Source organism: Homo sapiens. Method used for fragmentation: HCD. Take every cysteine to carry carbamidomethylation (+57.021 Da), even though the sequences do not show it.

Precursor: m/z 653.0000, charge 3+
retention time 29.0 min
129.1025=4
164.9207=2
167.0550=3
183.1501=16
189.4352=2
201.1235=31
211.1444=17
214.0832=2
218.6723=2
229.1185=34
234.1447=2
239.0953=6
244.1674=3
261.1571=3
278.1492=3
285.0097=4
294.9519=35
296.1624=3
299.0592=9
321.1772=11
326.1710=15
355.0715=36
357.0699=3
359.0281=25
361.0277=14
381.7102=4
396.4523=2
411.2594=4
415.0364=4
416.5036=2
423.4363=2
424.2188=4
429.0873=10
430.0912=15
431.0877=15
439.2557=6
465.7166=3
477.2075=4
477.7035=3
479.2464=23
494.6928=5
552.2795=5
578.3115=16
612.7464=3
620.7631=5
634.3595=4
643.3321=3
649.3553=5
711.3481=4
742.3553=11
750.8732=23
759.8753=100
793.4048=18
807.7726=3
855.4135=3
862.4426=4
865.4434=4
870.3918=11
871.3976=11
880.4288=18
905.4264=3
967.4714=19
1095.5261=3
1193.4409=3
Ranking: {"VEPLPPTQQSSGSAVGTSSK": 0.99}
Molecular formula: C82H137N23O32
Calculated monoisotopic mass: 1955.9800 Da
Intensity explained: 55%
Order not fixed by the main ion series: V1-E2, P6-Q8, G12-S13, G16-T17, S19-K20
Interpreted peaks:
234.14  y2
321.18  y3
479.25  y5
578.31  y6
649.36  y7
793.40  y9
967.47  y11
1095.53  y12
711.35  y15++
759.88  y16++
229.12  b2
326.17  b3
439.26  b4
129.10  y1-H2O
750.87  y16-H2O++
201.12  a2
411.26  a4
183.15  int PL-CO
211.14  int PL
278.15  int PPT-H2O
296.16  int PPT
424.22  int PPTQ
552.28  int PPTQQ
634.36  int PLPPTQ